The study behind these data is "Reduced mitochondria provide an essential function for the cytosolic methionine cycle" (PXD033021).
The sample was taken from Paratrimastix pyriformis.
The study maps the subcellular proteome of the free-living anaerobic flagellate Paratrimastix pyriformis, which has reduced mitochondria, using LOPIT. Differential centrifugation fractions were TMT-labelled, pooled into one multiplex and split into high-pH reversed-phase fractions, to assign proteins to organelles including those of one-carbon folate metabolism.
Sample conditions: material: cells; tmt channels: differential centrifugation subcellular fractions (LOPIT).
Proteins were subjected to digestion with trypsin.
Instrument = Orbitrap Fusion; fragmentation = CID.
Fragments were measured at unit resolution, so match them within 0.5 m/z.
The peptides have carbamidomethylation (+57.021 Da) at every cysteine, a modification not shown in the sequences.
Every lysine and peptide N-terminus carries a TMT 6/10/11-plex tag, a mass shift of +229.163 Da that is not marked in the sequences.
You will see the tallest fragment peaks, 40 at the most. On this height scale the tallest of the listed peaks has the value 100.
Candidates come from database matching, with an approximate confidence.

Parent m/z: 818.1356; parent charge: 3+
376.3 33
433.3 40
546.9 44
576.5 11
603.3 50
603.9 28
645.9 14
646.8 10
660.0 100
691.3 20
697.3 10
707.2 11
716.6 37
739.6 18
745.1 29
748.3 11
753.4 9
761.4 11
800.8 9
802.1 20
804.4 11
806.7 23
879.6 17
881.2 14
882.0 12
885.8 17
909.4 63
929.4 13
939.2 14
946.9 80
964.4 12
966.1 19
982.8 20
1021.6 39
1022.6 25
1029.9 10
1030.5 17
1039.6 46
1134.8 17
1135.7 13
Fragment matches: 376.3 [y1], 546.9 [b8(2+)], 576.5 [y3], 603.3 [b9(2+)], 660.0 [b10(2+)], 691.3 [y4], 716.6 [b11(2+)], 745.1 [b12(2+)], 804.4 [y5], 939.2 [b15(2+)], 964.4 [y6], 982.8 [b16(2+)], 1021.6 [y7], 1022.6 [y7 M+1], 1134.8 [y8], 1135.7 [y8 M+1]
Peptide: GLTPVHEELIIGCLDSLK
Probability correct: 0.99
PTMs: only the fixed ones; Calculated monoisotopic mass: 2451.3813 Da; From protein: Dedicator of cytokinesis protein 7 (PAPYR_8543, A0ABQ8UAH6); Protein's organism: Paratrimastix pyriformis; Neutral mass: 2451.385 Da; Order not fixed by the main ion series: G1-E8